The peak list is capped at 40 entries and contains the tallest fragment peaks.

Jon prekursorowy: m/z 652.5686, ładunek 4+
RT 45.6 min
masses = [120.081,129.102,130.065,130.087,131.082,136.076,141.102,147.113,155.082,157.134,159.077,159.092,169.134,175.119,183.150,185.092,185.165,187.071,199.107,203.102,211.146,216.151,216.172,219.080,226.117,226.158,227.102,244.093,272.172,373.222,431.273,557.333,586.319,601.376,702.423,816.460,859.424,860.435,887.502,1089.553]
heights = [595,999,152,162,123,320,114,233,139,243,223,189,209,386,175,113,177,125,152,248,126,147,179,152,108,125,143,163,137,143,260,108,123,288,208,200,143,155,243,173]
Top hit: FGPVKSAGDVDMQDASDANTGIAGKR (0.90)
Chemical formula: C108H175N33O40S; Calculated mass: 2606.2395 Da; Error: +2.2 ppm; Bonds covered: 8 of 25; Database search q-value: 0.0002
Explained peaks: 175.119 is y1; 431.273 is y4; 601.376 is y6; 702.423 is y7; 816.460 is y8; 887.502 is y9; 1089.553 is y11; 859.424 is b9; 244.093 is int(AGD); 120.081 is imm. F

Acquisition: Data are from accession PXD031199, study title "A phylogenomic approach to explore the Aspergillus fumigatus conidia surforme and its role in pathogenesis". The sample: material: conidial surface peptides (trypsin shaving); medium: potato dextrose agar. The peptides come from proteins digested with trypsin. MS instrument: Q Exactive HF.